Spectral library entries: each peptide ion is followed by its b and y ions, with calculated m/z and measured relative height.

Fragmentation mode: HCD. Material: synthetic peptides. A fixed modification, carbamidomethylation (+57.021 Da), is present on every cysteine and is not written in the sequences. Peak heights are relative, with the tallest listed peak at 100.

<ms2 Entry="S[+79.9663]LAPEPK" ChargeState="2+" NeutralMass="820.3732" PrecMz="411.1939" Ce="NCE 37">
<mz>244.166 470.261 541.298 147.113 235.634 373.208 281.090 352.127 654.382</mz>
<intensity>100 22 20 8 7 3 2 1 1</intensity>
<label>"y(2)" "y(4)" "y(5)" "y(1)" "y(4)++" "y(3)" "b(2)" "b(3)" "y(6)"</label>
</ms2>

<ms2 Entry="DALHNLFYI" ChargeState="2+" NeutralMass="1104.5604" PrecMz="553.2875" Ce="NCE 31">
<mz>664.341 811.410 551.257 295.165 132.102 437.214 974.473 332.674</mz>
<intensity>100 87 53 51 44 23 19 4</intensity>
<label>"b(6)" "b(7)" "b(5)" "y(2)" "y(1)" "b(4)" "b(8)" "b(6)++"</label>
</ms2>

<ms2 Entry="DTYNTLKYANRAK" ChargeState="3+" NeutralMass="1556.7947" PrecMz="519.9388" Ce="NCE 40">
<mz>722.394 147.113 850.489 559.331 217.082 589.836 488.294 671.367 425.748 532.814 218.150 963.573 361.701 1064.621 482.290</mz>
<intensity>100 88 50 42 40 22 16 16 15 15 13 13 9 7 5</intensity>
<label>"y(6)" "y(1)" "y(7)" "y(5)" "b(2)" "y(10)++" "y(4)" "y(11)++" "y(7)++" "y(9)++" "y(2)" "y(8)" "y(6)++" "y(9)" "y(8)++"</label>
</ms2>

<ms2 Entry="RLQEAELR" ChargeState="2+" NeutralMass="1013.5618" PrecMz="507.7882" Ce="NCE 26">
<mz>288.203 727.373 175.119 840.457 527.294 488.283 858.468 598.331 745.384 270.192 398.251</mz>
<intensity>100 92 18 12 11 10 7 5 3 2 2</intensity>
<label>"y(2)" "b(6)" "y(1)" "b(7)" "b(4)" "y(4)" "y(7)" "b(5)" "y(6)" "b(2)" "b(3)"</label>
</ms2>

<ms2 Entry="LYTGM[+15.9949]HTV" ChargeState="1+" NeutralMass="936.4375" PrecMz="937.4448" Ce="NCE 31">
<mz>356.193 719.318 820.366 661.297 560.250 277.155 503.228 582.259 824.361 435.224 219.134 378.202</mz>
<intensity>100 34 30 28 19 11 10 10 10 9 4 4</intensity>
<label>"y(3)" "b(6)" "b(7)" "y(6)" "y(5)" "b(2)" "y(4)" "b(5)" "y(7)" "b(4)" "y(2)" "b(3)"</label>
</ms2>

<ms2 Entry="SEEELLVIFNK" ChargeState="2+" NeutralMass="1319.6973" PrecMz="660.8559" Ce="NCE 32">
<mz>217.082 408.224 521.308 620.377 261.156 733.461 346.124 475.167 846.545 1104.630 975.587 588.251 147.113 701.335 800.404</mz>
<intensity>100 77 70 52 50 46 33 27 27 22 17 14 12 8 3</intensity>
<label>"b(2)" "y(3)" "y(4)" "y(5)" "y(2)" "y(6)" "b(3)" "b(4)" "y(7)" "y(9)" "y(8)" "b(5)" "y(1)" "b(6)" "b(7)"</label>
</ms2>

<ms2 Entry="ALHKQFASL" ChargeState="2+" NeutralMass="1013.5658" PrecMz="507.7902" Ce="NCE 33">
<mz>219.134 415.730 132.102 322.187 830.452 796.446 110.071 693.393 725.409 398.727 578.341 442.243 185.128 450.282 472.272 883.478 363.208 290.171 565.298</mz>
<intensity>100 71 45 41 35 31 29 28 27 20 20 15 14 12 12 12 9 5 5</intensity>
<label>"y(2)" "y(7)++" "y(1)" "b(3)" "y(7)" "b(7)" "imm H" "y(6)" "b(6)" "b(7)++" "b(5)" "b(8)++" "b(2)" "b(4)" "y(8)++" "b(8)" "b(6)++" "y(3)" "y(5)"</label>
</ms2>

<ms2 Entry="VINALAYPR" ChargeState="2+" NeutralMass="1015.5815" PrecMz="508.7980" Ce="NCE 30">
<mz>804.436 506.272 619.356 175.119 690.393 213.160 327.203 435.235 398.240 272.172 917.520 310.182</mz>
<intensity>100 45 33 24 23 22 15 15 12 9 5 1</intensity>
<label>"y(7)" "y(4)" "y(5)" "y(1)" "y(6)" "b(2)" "b(3)" "y(3)" "b(4)" "y(2)" "y(8)" "y(5)++"</label>
</ms2>

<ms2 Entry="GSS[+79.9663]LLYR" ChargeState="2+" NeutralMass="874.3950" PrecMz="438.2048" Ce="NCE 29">
<mz>451.266 564.350 338.182 175.119 145.061 282.679</mz>
<intensity>100 56 42 15 3 1</intensity>
<label>"y(3)" "y(4)" "y(2)" "y(1)" "b(2)" "y(4)++"</label>
</ms2>

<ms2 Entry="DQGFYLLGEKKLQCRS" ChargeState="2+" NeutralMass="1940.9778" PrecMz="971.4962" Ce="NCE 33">
<mz>1105.578 301.114 1218.662 244.093 919.514 448.183 663.324 747.909 791.419 1331.746 849.953 913.983 550.240 666.377 611.246 609.835 1048.557 422.182 724.330 821.443 1494.810 553.293 918.975 262.151 837.414 1279.668</mz>
<intensity>100 66 57 36 33 30 30 28 27 25 24 24 19 19 16 15 13 12 12 10 9 6 6 3 3 3</intensity>
<label>"y(9)" "b(3)" "y(10)" "b(2)" "y(7)" "b(4)" "y(5)" "y(12)++" "y(6)" "y(11)" "y(14)++" "y(15)++" "y(4)" "y(11)++" "b(5)" "y(10)++" "y(8)" "y(3)" "b(6)" "y(13)++" "y(12)" "y(9)++" "b(15)++" "y(2)" "b(7)" "b(11)"</label>
</ms2>

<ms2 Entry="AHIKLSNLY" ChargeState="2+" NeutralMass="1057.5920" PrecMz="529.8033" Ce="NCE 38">
<mz>209.103 322.187 182.081 764.441 563.366 295.165 650.398 450.282 737.419 850.503 877.525 494.285 325.703 382.724 439.266</mz>
<intensity>100 44 28 17 14 10 10 8 6 5 4 3 2 2 1</intensity>
<label>"b(2)" "b(3)" "y(1)" "b(7)" "b(5)" "y(2)" "b(6)" "b(4)" "y(6)" "y(7)" "b(8)" "y(8)++" "b(6)++" "b(7)++" "b(8)++"</label>
</ms2>

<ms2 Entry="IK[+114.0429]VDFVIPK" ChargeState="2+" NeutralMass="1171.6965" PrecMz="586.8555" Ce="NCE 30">
<mz>244.166 817.482 816.461 929.545 530.313 718.413 357.250 147.113 356.229 717.393 1059.620 455.298 603.386 456.318 570.325</mz>
<intensity>100 39 31 27 16 12 9 8 8 8 6 5 4 2 2</intensity>
<label>"y(2)" "y(7)" "b(6)" "b(7)" "y(8)++" "y(6)" "y(3)" "y(1)" "b(2)" "b(5)" "y(8)" "b(3)" "y(5)" "y(4)" "b(4)"</label>
</ms2>

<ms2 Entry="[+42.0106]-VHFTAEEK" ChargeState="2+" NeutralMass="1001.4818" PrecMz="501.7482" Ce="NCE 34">
<mz>431.209 279.145 724.351 276.155 147.113 577.283 426.214 527.261 476.235 727.341 598.298 861.410 405.198 856.384</mz>
<intensity>100 83 53 40 36 33 20 15 14 13 9 8 7 3</intensity>
<label>"y(7)++" "b(2)" "y(6)" "y(2)" "y(1)" "y(5)" "b(3)" "b(4)" "y(4)" "b(6)" "b(5)" "y(7)" "y(3)" "b(7)"</label>
</ms2>

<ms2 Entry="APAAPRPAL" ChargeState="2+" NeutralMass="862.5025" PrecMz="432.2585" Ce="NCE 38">
<mz>695.420 553.346 169.097 624.383 240.134 300.192 792.473 396.740 456.293 132.102 277.176 311.171 564.325</mz>
<intensity>100 53 46 46 22 15 10 5 4 2 2 2 2</intensity>
<label>"y(7)" "y(5)" "b(2)" "y(6)" "b(3)" "y(3)" "y(8)" "y(8)++" "y(4)" "y(1)" "y(5)++" "b(4)" "b(6)"</label>
</ms2>